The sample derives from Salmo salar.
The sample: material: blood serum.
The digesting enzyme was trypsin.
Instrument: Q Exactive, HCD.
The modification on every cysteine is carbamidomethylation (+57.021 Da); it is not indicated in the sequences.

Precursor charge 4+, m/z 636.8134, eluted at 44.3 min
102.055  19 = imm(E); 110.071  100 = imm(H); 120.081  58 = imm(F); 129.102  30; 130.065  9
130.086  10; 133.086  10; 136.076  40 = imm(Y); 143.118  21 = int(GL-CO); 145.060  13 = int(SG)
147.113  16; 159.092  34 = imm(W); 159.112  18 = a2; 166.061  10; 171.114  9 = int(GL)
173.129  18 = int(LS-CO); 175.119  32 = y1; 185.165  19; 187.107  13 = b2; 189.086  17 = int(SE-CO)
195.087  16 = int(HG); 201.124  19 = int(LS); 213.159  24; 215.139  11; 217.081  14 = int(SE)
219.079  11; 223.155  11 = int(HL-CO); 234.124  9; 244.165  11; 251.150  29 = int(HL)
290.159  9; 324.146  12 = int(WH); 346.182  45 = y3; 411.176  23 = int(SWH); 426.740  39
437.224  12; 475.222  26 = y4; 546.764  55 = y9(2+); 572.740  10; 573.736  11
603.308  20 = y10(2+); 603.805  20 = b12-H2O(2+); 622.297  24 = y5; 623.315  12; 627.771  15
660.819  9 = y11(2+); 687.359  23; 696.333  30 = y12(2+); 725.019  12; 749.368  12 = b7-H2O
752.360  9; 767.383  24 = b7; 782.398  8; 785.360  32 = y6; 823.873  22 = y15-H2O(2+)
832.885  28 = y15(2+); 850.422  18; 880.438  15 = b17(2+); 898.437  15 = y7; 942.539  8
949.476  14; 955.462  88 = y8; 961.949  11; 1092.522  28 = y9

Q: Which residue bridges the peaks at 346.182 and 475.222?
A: That is a gap of 129.040, so it matches glutamate (E) (residue mass 129.043).

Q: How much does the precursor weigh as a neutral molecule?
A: Multiplying (m/z − 1.00728) by 4 gives a neutral mass of 2543.224 Da.

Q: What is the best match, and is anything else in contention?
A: VSWHLSGLGSEADIHGLYFEGNR - secure

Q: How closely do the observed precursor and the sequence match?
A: Theory gives m/z 636.8121; the error is then +2.0 ppm.

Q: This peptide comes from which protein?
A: ferroxidase (cp, A0A1S3KL83), residues 696 to 718.

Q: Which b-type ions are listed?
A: b2, b7 and b17.